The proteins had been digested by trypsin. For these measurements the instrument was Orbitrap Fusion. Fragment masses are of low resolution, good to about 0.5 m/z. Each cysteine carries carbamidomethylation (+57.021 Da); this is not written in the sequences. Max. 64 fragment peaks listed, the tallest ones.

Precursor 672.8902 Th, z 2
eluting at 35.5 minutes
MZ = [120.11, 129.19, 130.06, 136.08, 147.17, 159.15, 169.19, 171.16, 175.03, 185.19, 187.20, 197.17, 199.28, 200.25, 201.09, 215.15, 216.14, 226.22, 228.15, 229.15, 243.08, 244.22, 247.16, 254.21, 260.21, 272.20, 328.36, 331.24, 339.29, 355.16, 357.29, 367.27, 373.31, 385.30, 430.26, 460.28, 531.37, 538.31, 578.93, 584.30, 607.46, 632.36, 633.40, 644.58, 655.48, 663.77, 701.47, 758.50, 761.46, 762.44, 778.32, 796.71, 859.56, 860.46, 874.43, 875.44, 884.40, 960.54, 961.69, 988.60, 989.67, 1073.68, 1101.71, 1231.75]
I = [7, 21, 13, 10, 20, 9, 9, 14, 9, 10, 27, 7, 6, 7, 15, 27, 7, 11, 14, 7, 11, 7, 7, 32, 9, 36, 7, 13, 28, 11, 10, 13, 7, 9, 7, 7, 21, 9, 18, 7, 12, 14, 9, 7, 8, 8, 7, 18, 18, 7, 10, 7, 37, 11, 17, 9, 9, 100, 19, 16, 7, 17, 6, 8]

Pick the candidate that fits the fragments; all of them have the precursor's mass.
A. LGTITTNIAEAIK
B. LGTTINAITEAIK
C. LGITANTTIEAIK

Pick A, LGTITTNIAEAIK. Count the b and y ions that match: 16 for A, 11 for B and 9 for C.

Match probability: 99%
Labelled peaks:
y1-H2O: 129.19
y1: 147.17
b2: 171.16
b3-H2O: 254.21
y2: 260.21
b3: 272.20
y3: 331.24
a4: 357.29
b4-H2O: 367.27
b4: 385.30
y8 2+: 430.26
y4: 460.28
y5: 531.37
y6: 644.58
precursor-H2O 2+: 663.77
b7: 701.47
y7: 758.50
y8: 859.56
y8 isotope: 860.46
y9: 960.54
y9 isotope: 961.69
y10: 1073.68
y12: 1231.75